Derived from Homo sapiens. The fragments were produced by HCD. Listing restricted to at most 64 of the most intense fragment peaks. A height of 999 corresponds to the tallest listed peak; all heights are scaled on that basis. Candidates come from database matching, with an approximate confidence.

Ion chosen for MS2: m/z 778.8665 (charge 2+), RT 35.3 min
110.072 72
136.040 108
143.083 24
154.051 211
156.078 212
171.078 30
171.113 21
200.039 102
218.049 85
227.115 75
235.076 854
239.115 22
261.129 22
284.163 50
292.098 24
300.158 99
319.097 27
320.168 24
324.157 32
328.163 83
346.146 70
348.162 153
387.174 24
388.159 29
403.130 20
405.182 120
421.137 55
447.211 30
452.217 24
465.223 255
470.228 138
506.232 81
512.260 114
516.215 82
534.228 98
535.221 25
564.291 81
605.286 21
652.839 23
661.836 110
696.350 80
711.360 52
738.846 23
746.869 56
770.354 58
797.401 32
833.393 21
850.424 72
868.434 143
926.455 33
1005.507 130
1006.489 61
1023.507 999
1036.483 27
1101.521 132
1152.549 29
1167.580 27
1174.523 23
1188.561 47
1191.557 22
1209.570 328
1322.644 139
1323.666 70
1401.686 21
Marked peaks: 156.078 = y1 +H, 227.115 = y2 +A, 328.163 = y3 +T, 465.223 = y4 +H, 564.291 = y5 +V, 711.360 = y6 +F, 926.455 = y8 +TN, 1023.507 = y9 +P, 512.260 = y9 2+, 1152.549 = y10 +E, 1209.570 = y11 +G, 605.286 = y11 2+, 661.836 = y12 2+ +I, 235.076 = b2 +SM(ox), 348.162 = b3 +I, 405.182 = b4 +G, 534.228 = b5 +E, 447.211 = y4-H2O, 1191.557 = y11-H2O, 171.078 = b2-CH4SO, 284.163 = b3-CH4SO, 387.174 = b4-H2O, 470.228 = b5-CH4SO, 516.215 = b5-H2O, 320.168 = a3, 506.232 = a5, 746.869 = p-CH4SO 2+, 770.354 = p-NH3 2+, 171.113 = int IG, 239.115 = int HT, 261.129 = int M(ox)I, 300.158 = int IGE, 696.350 = int PTNFVH, 110.072 = immonium H
Putative IDs: {"SM(ox)IGEPTNFVHTAH": "99%"}
PTMs: oxidation on M2; Theoretical neutral mass: 1555.7089 Da; Precursor mass error: +6.1 ppm; Matched intensity: 71%; Organism: Homo sapiens; Neutral mass: 1555.718 Da; Residues whose order the peaks leave open: S1-M2, T7-N8